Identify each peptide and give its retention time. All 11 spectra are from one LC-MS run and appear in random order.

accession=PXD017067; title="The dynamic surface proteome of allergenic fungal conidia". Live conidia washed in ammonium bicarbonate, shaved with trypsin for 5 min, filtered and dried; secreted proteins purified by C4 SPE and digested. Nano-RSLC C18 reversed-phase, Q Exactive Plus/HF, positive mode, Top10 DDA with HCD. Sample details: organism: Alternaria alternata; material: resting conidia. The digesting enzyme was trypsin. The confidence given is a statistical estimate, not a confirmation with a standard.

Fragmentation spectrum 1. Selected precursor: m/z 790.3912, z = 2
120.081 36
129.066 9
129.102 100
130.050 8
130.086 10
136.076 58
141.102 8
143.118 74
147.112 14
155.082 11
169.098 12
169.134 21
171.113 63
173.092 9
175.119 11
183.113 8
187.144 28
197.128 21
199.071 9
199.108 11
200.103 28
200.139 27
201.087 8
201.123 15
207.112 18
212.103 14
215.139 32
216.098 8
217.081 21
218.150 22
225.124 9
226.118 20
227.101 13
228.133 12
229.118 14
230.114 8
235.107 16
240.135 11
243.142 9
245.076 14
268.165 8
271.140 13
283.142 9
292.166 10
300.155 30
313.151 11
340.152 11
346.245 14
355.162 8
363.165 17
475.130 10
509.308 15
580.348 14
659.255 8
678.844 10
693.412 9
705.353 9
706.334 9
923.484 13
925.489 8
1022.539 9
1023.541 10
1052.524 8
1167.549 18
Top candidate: AVELDEDDIAYKAK
P(correct): 0.90
Close rivals: none close
Fragment matches: y1 147.11, y2 218.15, y3 346.25, y4 509.31, y5 580.35, y8 923.48, y9 1052.52, y10 1167.55, b2 171.11, b3 300.16, y1-H2O 129.10, y1-NH3 130.09, y2-H2O 200.14, y2-NH3 201.12, a2 143.12, internal DEDD 475.13, immonium Y 136.08
tR = 25.6 min

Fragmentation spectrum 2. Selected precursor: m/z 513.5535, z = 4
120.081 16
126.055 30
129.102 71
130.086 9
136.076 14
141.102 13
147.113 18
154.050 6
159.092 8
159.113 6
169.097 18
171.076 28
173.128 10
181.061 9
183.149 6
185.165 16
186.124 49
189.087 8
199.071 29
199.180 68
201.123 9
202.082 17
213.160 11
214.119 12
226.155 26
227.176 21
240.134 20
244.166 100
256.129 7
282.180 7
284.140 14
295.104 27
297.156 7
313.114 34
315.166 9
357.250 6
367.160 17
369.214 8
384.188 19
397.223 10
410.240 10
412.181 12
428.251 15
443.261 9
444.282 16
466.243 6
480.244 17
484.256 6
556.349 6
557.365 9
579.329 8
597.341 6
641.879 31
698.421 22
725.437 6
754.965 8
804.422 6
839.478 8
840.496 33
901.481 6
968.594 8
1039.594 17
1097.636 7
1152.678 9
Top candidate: ESNVIIIGKEKPWISLPK
P(correct): 0.99
Close rivals: none close
Fragment matches: y1 147.11, y2 244.17, y3 357.25, y4 444.28, y5 557.37, y7 840.50, y8 968.59, y9 1097.64, y11^2+ 641.88, y11^3+ 428.25, y12^2+ 698.42, y13^2+ 754.97, y1-H2O 129.10, y1-NH3 130.09, y2-H2O 226.16, y6-H2O 725.44, b2-H2O 199.07, b3-H2O 313.11, b4-H2O 412.18, a2 189.09, internal GKE-H2O 297.16, internal GKE 315.17, internal PWI 397.22, internal GKEK 443.26, internal PWIS 484.26, internal PWISL 597.34, immonium W 159.09
tR = 37.3 min

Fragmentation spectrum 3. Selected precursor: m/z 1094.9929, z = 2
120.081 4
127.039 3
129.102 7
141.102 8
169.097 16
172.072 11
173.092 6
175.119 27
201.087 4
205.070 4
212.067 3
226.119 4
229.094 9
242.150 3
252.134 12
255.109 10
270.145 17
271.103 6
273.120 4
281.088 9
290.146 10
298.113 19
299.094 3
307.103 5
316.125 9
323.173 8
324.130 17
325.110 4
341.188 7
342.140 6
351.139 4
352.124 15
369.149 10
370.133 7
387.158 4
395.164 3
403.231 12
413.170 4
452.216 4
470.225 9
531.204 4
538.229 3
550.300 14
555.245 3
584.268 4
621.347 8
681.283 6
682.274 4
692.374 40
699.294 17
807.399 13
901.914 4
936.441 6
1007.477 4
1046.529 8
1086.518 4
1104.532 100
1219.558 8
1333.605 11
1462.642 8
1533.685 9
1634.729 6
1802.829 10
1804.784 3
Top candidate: NGGSAPATAENDPAEDAAFLDR
P(correct): 0.99
Close rivals: none close
Fragment matches: y1 175.12, y2 290.15, y3 403.23, y4 550.30, y6 692.37, y7 807.40, y8 936.44, y9 1007.48, y10 1104.53, y11 1219.56, y12 1333.61, y13 1462.64, y14 1533.69, y15 1634.73, y17 1802.83, y17^2+ 901.91, b2 172.07, b3 229.09, b4 316.13, b5 387.16, y2-NH3 273.12, y10-H2O 1086.52, b3-NH3 212.07, b4-H2O 298.11, b5-H2O 369.15, b5-NH3 370.13, b7-NH3 538.23, internal AP-CO 141.10, internal AP 169.10, internal AT 173.09, internal AE 201.09, internal PAT-H2O 252.13, internal PAT 270.15, internal DPAE 413.17, internal PATAE 470.23, internal PAEDAA 555.25, internal PATAEN 584.27, immonium F 120.08
tR = 35.1 min

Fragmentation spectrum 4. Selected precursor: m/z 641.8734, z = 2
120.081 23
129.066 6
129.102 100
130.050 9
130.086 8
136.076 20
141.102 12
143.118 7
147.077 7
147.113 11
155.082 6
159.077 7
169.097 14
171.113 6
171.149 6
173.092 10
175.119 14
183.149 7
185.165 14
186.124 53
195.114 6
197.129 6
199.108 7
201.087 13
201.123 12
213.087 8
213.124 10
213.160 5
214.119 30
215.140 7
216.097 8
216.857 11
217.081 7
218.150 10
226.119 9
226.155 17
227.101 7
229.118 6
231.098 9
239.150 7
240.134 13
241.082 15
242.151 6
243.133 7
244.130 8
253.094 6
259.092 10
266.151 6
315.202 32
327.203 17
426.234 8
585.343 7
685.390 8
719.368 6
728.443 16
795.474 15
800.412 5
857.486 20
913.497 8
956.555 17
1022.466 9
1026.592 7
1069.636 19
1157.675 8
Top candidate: KQILDAGIEPAK
P(correct): 0.99
Close rivals: none close
Fragment matches: y1 147.11, y2 218.15, y3 315.20, y7 685.39, y8 800.41, y9 913.50, y10 1026.59, y1-H2O 129.10, y1-NH3 130.09, y2-NH3 201.12, y4-H2O 426.23, b2-H2O 239.15, b2-NH3 240.13
tR = 20.7 min

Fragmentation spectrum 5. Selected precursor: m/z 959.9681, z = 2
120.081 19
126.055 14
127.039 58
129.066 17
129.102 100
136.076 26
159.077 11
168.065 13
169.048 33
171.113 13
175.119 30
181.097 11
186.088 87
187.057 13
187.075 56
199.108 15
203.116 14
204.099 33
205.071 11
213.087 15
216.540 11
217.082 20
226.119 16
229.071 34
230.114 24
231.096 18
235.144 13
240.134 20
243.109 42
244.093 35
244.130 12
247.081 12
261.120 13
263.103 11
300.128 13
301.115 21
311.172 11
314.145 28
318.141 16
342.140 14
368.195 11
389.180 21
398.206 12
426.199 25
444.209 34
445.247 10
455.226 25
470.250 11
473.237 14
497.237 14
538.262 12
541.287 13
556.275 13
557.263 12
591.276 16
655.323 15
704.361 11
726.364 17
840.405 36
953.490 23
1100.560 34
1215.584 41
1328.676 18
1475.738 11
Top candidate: AEKDFIDFINANAGTHR
P(correct): 0.90
Close rivals: none close
Fragment matches: y1 175.12, y4 470.25, y5 541.29, y6 655.32, y7 726.36, y8 840.41, y9 953.49, y10 1100.56, y11 1215.58, y12 1328.68, y13 1475.74, b4 444.21, b5 591.28, b6 704.36, b3-H2O 311.17, b4-H2O 426.20, internal AGT 230.11, internal NAG 243.11, internal NAN 300.13, internal ANAG 314.15, immonium F 120.08
tR = 35.1 min

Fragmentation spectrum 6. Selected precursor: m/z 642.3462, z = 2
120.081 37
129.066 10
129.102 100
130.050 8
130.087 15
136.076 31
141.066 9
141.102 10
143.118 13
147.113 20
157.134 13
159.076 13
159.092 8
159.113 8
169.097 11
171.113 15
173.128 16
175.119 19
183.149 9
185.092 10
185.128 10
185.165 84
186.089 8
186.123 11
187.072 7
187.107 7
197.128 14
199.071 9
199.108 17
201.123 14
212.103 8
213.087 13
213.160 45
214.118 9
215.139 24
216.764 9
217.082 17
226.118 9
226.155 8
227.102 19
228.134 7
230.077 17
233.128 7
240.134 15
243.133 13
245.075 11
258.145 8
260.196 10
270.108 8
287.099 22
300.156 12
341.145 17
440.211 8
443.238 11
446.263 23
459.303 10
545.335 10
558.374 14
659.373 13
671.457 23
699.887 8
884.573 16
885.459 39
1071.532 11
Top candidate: VLADPENVGLEK
P(correct): 0.99
Close rivals: none close
Fragment matches: y1 147.11, y4 446.26, y5 545.34, y6 659.37, y8^2+ 443.24, y10 1071.53, b2 213.16, y1-H2O 129.10, y1-NH3 130.09, y2-H2O 258.15, a2 185.17, internal LAD 300.16, internal PEN 341.15, internal PENV 440.21
tR = 28.6 min

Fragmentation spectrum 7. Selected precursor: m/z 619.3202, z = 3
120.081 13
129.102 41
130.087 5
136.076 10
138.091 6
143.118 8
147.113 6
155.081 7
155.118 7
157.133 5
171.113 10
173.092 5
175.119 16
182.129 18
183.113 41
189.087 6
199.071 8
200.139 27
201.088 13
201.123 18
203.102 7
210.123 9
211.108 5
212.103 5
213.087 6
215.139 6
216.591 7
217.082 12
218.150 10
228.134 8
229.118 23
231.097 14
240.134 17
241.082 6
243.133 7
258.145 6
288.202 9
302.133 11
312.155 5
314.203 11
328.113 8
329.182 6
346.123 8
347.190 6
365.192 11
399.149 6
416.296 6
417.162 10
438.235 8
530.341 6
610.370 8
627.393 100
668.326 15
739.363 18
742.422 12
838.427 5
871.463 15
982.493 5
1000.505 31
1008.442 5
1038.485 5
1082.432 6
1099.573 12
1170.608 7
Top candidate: QVLDTEAVEEDPNKLR
P(correct): 0.99
Close rivals: none close
Fragment matches: y1 175.12, y2 288.20, y3 416.30, y4 530.34, y5 627.39, y5^2+ 314.20, y6 742.42, y7 871.46, y8 1000.51, y9 1099.57, y10 1170.61, b2 228.13, y5-NH3 610.37, y8-H2O 982.49, b2-H2O 210.12, b2-NH3 211.11, b4-H2O 438.24, b6-H2O 668.33, b7-H2O 739.36, b8-H2O 838.43, a2 200.14, internal AV-CO 143.12, internal AV 171.11, internal EA-CO 173.09, internal DT-CO 189.09, internal DT-H2O 199.07, internal EA 201.09, internal LD-CO 201.12, internal TE-CO 203.10, internal PN 212.10, internal DP 213.09, internal DT 217.08, internal LD 229.12, internal TE 231.10, internal TEA 302.13, internal DTE-H2O 328.11, internal DTE 346.12, internal DTEA 417.16
tR = 27.4 min

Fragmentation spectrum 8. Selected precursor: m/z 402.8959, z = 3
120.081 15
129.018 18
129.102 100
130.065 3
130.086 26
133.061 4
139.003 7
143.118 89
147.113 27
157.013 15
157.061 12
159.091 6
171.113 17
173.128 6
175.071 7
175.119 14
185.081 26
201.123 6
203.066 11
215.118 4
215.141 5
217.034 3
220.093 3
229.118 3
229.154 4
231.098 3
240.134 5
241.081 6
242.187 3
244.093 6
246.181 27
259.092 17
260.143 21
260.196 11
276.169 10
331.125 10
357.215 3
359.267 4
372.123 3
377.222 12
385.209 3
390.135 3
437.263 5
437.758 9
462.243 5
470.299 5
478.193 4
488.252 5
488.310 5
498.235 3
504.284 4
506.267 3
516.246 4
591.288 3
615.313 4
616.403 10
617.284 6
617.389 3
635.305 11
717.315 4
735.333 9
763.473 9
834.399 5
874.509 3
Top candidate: ISDQFKEVLK
P(correct): 0.99
Close rivals: none close
Fragment matches: y1 147.11, y2 260.20, y3 359.27, y4 488.31, y5 616.40, y6 763.47, b2 201.12, b5 591.29, y1-H2O 129.10, y1-NH3 130.09, y2-H2O 242.19, y4-H2O 470.30, y7-NH3 874.51, y7-H2O^2+ 437.26, y7-NH3^2+ 437.76, a2 173.13, internal SDQ 331.13, internal KEV 357.22, internal SDQF 478.19, internal FKEV 504.28, immonium F 120.08
tR = 23.6 min

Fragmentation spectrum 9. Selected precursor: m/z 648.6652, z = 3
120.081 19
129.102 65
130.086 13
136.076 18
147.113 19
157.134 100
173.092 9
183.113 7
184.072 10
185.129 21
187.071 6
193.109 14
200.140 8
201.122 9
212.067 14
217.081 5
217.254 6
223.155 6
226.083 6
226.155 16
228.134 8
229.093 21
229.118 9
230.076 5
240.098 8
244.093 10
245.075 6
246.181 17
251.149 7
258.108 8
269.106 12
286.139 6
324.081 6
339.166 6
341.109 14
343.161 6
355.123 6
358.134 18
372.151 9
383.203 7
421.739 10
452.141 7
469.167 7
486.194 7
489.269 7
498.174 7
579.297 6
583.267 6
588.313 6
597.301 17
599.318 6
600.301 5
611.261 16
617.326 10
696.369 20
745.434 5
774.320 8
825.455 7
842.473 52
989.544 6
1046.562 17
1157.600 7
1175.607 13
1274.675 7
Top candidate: AINNEQVEGFPKQNEVK
P(correct): 0.99
Close rivals: none close
Fragment matches: y1 147.11, y2 246.18, y4 489.27, y5 617.33, y7 842.47, y7^2+ 421.74, y8 989.54, y9 1046.56, y10 1175.61, y10^2+ 588.31, y11 1274.68, b2 185.13, y1-H2O 129.10, y1-NH3 130.09, y5-H2O 599.32, y5-NH3 600.30, y7-NH3 825.46, y10-H2O 1157.60, y10-H2O^2+ 579.30, a2 157.13, internal EG 187.07, internal IN-CO 200.14, internal VE-CO 201.12, internal NE-H2O 226.08, internal PK 226.16, internal IN 228.13, internal NN 229.09, internal VE 229.12, internal EQ-H2O 240.10, internal NE 244.09, internal EQ 258.11, internal VEG 286.14, internal NEV 343.16, internal NNE 358.13, internal NEQ 372.15, internal NNEQ 486.19, internal PKQNE 597.30, internal PKQNEV 696.37, immonium F 120.08
tR = 21.2 min

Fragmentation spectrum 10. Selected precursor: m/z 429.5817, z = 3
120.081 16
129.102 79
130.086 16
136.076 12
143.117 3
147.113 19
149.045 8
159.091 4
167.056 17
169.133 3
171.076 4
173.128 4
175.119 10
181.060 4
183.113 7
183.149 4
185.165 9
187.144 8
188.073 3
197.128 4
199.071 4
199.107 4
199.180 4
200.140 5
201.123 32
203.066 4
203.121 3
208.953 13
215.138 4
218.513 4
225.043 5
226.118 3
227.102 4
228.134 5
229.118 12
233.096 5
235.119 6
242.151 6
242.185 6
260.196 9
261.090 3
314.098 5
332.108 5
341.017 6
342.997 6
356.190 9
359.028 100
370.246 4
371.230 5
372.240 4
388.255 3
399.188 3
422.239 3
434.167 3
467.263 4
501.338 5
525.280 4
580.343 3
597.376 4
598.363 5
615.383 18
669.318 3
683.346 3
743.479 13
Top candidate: VESDIKNLQIK
P(correct): 0.99
Close rivals: none close
Fragment matches: y1 147.11, y2 260.20, y3 388.26, y4 501.34, y5 615.38, y6 743.48, y6^2+ 372.24, b2 229.12, y1-H2O 129.10, y1-NH3 130.09, y2-H2O 242.19, y3-H2O 370.25, y3-NH3 371.23, a2 201.12, internal ESD-H2O 314.10, internal ESD 332.11, internal NLQ 356.19
tR = 21.1 min

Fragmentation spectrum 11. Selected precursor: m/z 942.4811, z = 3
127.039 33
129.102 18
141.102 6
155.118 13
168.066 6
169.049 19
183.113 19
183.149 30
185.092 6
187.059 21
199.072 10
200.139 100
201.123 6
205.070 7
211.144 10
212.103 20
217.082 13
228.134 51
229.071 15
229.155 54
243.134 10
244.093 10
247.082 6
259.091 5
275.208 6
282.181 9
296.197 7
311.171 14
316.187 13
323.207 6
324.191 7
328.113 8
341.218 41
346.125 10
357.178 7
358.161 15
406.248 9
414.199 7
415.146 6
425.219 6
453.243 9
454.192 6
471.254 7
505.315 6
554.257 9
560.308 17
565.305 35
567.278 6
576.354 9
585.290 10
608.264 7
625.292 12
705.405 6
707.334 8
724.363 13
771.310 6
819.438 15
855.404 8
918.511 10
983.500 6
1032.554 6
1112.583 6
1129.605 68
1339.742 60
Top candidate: NLLEDLGGESEESIPIPNVNEAVMKK
P(correct): 0.99
Close rivals: none close
Fragment matches: y2 275.21, y3 406.25, y4 505.32, y5 576.35, y7 819.44, y8 918.51, y9 1032.55, y10 1129.61, y10^2+ 565.31, y12 1339.74, b2 228.13, b3 341.22, b5 585.29, y1-H2O 129.10, y10-NH3 1112.58, b3-H2O 323.21, b3-NH3 324.19, b5-H2O 567.28, a2 200.14, internal SI-H2O 183.11, internal IP-CO 183.15, internal ES-H2O 199.07, internal SI 201.12, internal IP 211.14, internal PN 212.10, internal ES 217.08, internal LE 243.13, internal NE 244.09, internal EE 259.09, internal PNV 311.17, internal ESE-H2O 328.11, internal ESE 346.13, internal LGGE 357.18, internal LED 358.16, internal VNEA 414.20, internal PNVNE 554.26, internal PNVNEA 625.29
tR = 46.3 min